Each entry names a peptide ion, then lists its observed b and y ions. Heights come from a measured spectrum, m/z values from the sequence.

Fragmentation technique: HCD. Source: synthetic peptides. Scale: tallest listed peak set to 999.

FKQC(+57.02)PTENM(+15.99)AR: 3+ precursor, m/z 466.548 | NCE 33
mz = 507.234, rel_int = 999, label = y4+
mz = 636.277, rel_int = 949, label = y5+
mz = 417.692, rel_int = 362, label = y7++
mz = 276.171, rel_int = 337, label = b2+
mz = 175.119, rel_int = 321, label = y1+
mz = 737.325, rel_int = 314, label = y6+
mz = 564.260, rel_int = 291, label = b4+
mz = 246.156, rel_int = 267, label = y2+
mz = 834.377, rel_int = 251, label = y7+
mz = 404.229, rel_int = 201, label = b3+
mz = 393.191, rel_int = 199, label = y3+
mz = 625.784, rel_int = 163, label = y10++
mz = 497.708, rel_int = 86, label = y8++
mz = 994.408, rel_int = 42, label = y8+
mz = 331.160, rel_int = 34, label = b5++
mz = 282.634, rel_int = 33, label = b4++

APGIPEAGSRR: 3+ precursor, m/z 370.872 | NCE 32
mz = 386.707, rel_int = 999, label = y7++
mz = 471.759, rel_int = 403, label = y9++
mz = 273.659, rel_int = 161, label = y5++
mz = 175.119, rel_int = 74, label = y1+
mz = 443.249, rel_int = 60, label = y8++
mz = 520.286, rel_int = 55, label = y10++
mz = 772.406, rel_int = 52, label = y7+
mz = 546.311, rel_int = 41, label = y5+
mz = 226.119, rel_int = 40, label = b3+
mz = 169.097, rel_int = 36, label = b2+
mz = 675.353, rel_int = 25, label = y6+
mz = 338.180, rel_int = 23, label = y6++
mz = 475.274, rel_int = 20, label = y4+
mz = 339.203, rel_int = 5, label = b4+
mz = 238.140, rel_int = 4, label = y4++
mz = 418.252, rel_int = 4, label = y3+
mz = 331.220, rel_int = 3, label = y2+
mz = 942.512, rel_int = 2, label = y9+
mz = 565.298, rel_int = 1, label = b6+
mz = 209.630, rel_int = 1, label = y3++

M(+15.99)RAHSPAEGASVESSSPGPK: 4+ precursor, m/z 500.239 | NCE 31
mz = 556.251, rel_int = 999, label = b11++
mz = 659.336, rel_int = 796, label = y7+
mz = 788.378, rel_int = 608, label = y8+
mz = 512.735, rel_int = 568, label = b10++
mz = 477.217, rel_int = 535, label = b9++
mz = 398.240, rel_int = 499, label = y4+
mz = 572.304, rel_int = 276, label = y6+
mz = 448.706, rel_int = 248, label = b8++
mz = 485.272, rel_int = 230, label = y5+
mz = 599.272, rel_int = 194, label = b5+
mz = 512.240, rel_int = 144, label = b4+
mz = 147.113, rel_int = 139, label = y1+
mz = 670.307, rel_int = 125, label = b13++
mz = 384.185, rel_int = 86, label = b7++
mz = 534.239, rel_int = 78, label = b16+++
mz = 605.785, rel_int = 76, label = b12++
mz = 301.187, rel_int = 75, label = y3+
mz = 371.170, rel_int = 75, label = b11+++
mz = 244.166, rel_int = 74, label = y2+

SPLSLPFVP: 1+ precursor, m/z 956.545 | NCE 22
mz = 841.482, rel_int = 999, label = b8+
mz = 459.260, rel_int = 382, label = y4+
mz = 498.292, rel_int = 209, label = b5+
mz = 742.413, rel_int = 91, label = b7+

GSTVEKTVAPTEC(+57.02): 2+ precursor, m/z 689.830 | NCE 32
mz = 179.048, rel_int = 999, label = y1+
mz = 506.192, rel_int = 873, label = y4+
mz = 873.468, rel_int = 374, label = b9+
mz = 577.229, rel_int = 252, label = y5+
mz = 308.091, rel_int = 205, label = y2+
mz = 703.362, rel_int = 126, label = b7+
mz = 802.430, rel_int = 112, label = b8+
mz = 409.139, rel_int = 89, label = y3+
mz = 345.177, rel_int = 80, label = b4+
mz = 1034.482, rel_int = 70, label = y9+
mz = 474.219, rel_int = 68, label = b5+
mz = 602.314, rel_int = 61, label = b6+
mz = 905.440, rel_int = 58, label = y8+
mz = 1200.611, rel_int = 50, label = b12+
mz = 1071.568, rel_int = 46, label = b11+
mz = 246.108, rel_int = 44, label = b3+
mz = 1133.551, rel_int = 23, label = y10+
mz = 970.520, rel_int = 13, label = b10+
mz = 145.061, rel_int = 11, label = b2+

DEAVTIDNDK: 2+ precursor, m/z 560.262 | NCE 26
mz = 705.341, rel_int = 999, label = y6+
mz = 316.114, rel_int = 784, label = b3+
mz = 245.077, rel_int = 667, label = b2+
mz = 875.447, rel_int = 413, label = y8+
mz = 804.410, rel_int = 364, label = y7+
mz = 604.294, rel_int = 176, label = y5+
mz = 415.182, rel_int = 143, label = b4+
mz = 491.210, rel_int = 140, label = y4+
mz = 376.183, rel_int = 48, label = y3+
mz = 516.230, rel_int = 40, label = b5+
mz = 147.113, rel_int = 18, label = y1+
mz = 353.174, rel_int = 15, label = y6++
mz = 262.140, rel_int = 14, label = y2+
mz = 402.709, rel_int = 10, label = y7++
mz = 438.227, rel_int = 9, label = y8++
mz = 629.314, rel_int = 6, label = b6+

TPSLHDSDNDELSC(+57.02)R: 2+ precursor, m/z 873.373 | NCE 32
mz = 674.265, rel_int = 999, label = y11++
mz = 1210.464, rel_int = 979, label = y10+
mz = 1095.437, rel_int = 963, label = y9+
mz = 1347.523, rel_int = 734, label = y11+
mz = 774.323, rel_int = 344, label = y13++
mz = 893.378, rel_int = 340, label = y7+
mz = 822.850, rel_int = 298, label = y14++
mz = 664.308, rel_int = 270, label = y5+
mz = 730.807, rel_int = 241, label = y12++
mz = 199.108, rel_int = 108, label = b2+

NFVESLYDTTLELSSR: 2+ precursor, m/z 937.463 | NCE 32
mz = 1184.579, rel_int = 999, label = y10+
mz = 262.119, rel_int = 758, label = b2+
mz = 361.187, rel_int = 725, label = b3+
mz = 1021.516, rel_int = 524, label = y9+
mz = 1384.695, rel_int = 460, label = y12+
mz = 1513.738, rel_int = 437, label = y13+
mz = 906.489, rel_int = 426, label = y8+
mz = 1297.663, rel_int = 257, label = y11+
mz = 462.267, rel_int = 248, label = y4+
mz = 349.183, rel_int = 209, label = y3+
mz = 591.310, rel_int = 177, label = y5+
mz = 1612.807, rel_int = 157, label = y14+
mz = 805.441, rel_int = 139, label = y7+
mz = 175.119, rel_int = 126, label = y1+
mz = 704.394, rel_int = 119, label = y6+
mz = 490.230, rel_int = 96, label = b4+
mz = 262.151, rel_int = 92, label = y2+
mz = 577.262, rel_int = 77, label = b5+
mz = 690.346, rel_int = 61, label = b6+

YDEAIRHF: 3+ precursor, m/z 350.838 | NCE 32
mz = 643.367, rel_int = 999, label = y5+
mz = 572.330, rel_int = 551, label = y4+
mz = 166.086, rel_int = 511, label = y1+
mz = 459.246, rel_int = 483, label = y3+
mz = 303.145, rel_int = 352, label = y2+
mz = 322.187, rel_int = 202, label = y5++
mz = 444.222, rel_int = 100, label = y7++
mz = 286.669, rel_int = 99, label = y4++
mz = 386.709, rel_int = 86, label = y6++
mz = 772.410, rel_int = 81, label = y6+
mz = 279.098, rel_int = 75, label = b2+